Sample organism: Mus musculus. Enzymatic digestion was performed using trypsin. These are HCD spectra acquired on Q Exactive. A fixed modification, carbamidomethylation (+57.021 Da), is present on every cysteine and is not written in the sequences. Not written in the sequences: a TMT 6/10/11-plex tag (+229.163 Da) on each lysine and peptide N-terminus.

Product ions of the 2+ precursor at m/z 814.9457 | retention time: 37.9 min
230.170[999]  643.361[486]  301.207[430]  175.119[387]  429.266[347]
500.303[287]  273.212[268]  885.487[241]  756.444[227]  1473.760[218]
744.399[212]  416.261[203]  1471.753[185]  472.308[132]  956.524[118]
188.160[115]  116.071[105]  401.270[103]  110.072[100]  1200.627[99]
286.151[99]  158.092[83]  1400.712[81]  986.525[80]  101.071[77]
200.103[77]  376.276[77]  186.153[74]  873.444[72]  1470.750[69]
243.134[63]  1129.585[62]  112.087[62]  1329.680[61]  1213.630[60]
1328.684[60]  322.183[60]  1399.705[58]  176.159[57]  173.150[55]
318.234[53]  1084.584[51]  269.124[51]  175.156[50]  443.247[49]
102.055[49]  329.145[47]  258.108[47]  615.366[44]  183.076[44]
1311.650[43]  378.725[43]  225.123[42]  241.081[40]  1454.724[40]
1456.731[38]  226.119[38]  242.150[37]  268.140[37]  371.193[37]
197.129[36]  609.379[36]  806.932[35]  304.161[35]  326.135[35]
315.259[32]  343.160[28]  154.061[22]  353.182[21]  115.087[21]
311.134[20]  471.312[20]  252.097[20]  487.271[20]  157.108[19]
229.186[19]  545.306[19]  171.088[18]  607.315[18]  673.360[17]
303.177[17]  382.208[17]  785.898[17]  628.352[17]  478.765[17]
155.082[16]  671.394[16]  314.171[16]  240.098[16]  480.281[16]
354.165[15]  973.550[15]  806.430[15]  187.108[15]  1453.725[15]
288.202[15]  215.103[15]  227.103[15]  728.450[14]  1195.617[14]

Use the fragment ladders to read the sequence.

Converting the precursor at m/z 814.9457 (2+) to neutral mass gives 1627.877 Da.

y ions in order from the C-terminus, measured from water plus a proton (19.018):
y1 175.119: +156.101 = R
y2 303.177: +128.058 = Q
y3 416.261: +113.084 = L/I
y4 545.306: +129.045 = E
y5 673.360: +128.054 = Q
y6 744.399: +71.039 = A
y7 873.444: +129.045 = E
y8 986.525: +113.081 = L/I
y9 1129.585: +143.060 = E(+14.02)
y10 1200.627: +71.042 = A
y11 1328.684: +128.057 = Q
Delta mass, final y ion to intact peptide (MH+): 300.20 = A with the terminal +229.16

The b series goes from the N-terminus, and its starting value is a proton (1.007):
b1 301.207: +300.200 = A with the terminal +229.16
b2 429.266: +128.059 = Q
b3 500.303: +71.037 = A
b4 643.361: +143.058 = E(+14.02)
b5 756.444: +113.083 = L/I
b6 885.487: +129.043 = E
b7 956.524: +71.037 = A
b8 1084.584: +128.060 = Q
b9 1213.630: +129.046 = E
(MH+ - H2O) less the final b ion: 397.24 = a stretch that the mass alone does not identify

Peptide match AQAE[+14.0157]LEAQELQR; calc. mass 1627.873 Da. Caveat: nothing in these steps tells L from I.

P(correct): 90%
Assigned peaks:
  230.170 cleaved tag
  643.361 b4
  301.207 b1
  175.119 y1
  429.266 b2
  500.303 b3
  273.212 a1
  885.487 b6
  756.444 b5
  744.399 y6
  416.261 y3
  472.308 a3
  956.524 b7
  401.270 a2
  1200.627 y10
  286.151 y2-NH3
  158.092 y1-NH3
  986.525 y8
  101.071 imm. Q
  200.103 internal QA
  873.444 y7
  243.134 internal LE
  1129.585 y9
  112.087 imm. R-NH3
  1329.680 y11 M+1
  1213.630 b9
  1328.684 y11
  1084.584 b8
  102.055 imm. E
  329.145 internal EAQ
  258.108 internal QE
  615.366 a4
  1311.650 y11-NH3
  225.123 internal LE-H2O
  242.150 internal LQ
  371.193 internal QEL
  343.160 internal QAE[+14.0157]
  353.182 internal QEL-H2O
  311.134 internal EAQ-H2O
  157.108 y1-H2O
  545.306 y4
  673.360 y5
  303.177 y2
  314.171 internal LEA
  240.098 internal QE-H2O
  806.430 prec-NH3^2
  187.108 internal AE[+14.0157]-CO
  215.103 internal AE[+14.0157]
  728.450 a5
  1195.617 b9-H2O